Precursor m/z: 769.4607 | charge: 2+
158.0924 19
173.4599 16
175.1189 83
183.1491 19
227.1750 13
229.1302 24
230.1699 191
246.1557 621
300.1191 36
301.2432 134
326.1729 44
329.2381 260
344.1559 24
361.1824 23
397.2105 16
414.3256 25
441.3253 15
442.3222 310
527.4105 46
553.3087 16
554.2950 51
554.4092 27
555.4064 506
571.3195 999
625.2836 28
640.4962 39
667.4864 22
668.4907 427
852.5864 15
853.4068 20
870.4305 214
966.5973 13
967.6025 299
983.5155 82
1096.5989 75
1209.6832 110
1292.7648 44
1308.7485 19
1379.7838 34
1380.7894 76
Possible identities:
1) [+229.1629]-VLLLPSDPLDAR | 0.99
Modified residues: a TMT 6/10/11-plex tag on the N-terminus
Formula: C67[13C]4H121N16[15N]O20
Theoretical neutral mass: 1536.9078 Da
Precursor mass error: -0.6 ppm
Cleavages seen: 8 of 11
Measured neutral mass: 1536.907 Da
Order not fixed by the main ion series: P5-D7, P8-L9
Annotated peaks:
- 158.09: y1-NH3
- 175.12: y1
- 227.18: LL internal
- 229.13: y2-NH3
- 230.17: whole tag
- 246.16: y2
- 300.12: PSD internal
- 301.24: a1
- 326.17: DPL internal
- 329.24: b1
- 344.16: y3-NH3
- 361.18: y3
- 397.21: PLDA internal
- 414.33: a2
- 442.32: b2
- 527.41: a3
- 553.31: y5-H2O
- 554.30: y5-NH3
- 555.41: b3
- 571.32: y5
- 625.28: PSDPLD internal
- 640.50: a4
- 668.49: b4
- 853.41: y8-NH3
- 870.43: y8
- 967.60: b7
- 983.52: y9
- 1096.60: y10
- 1209.68: y11
- 1292.76: b10

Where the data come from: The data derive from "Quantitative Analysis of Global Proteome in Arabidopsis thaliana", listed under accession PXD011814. The sample was sourced from Arabidopsis thaliana. Experimental condition: material: seedling. Enzyme: trypsin. Spectra were recorded on Q Exactive using HCD fragmentation.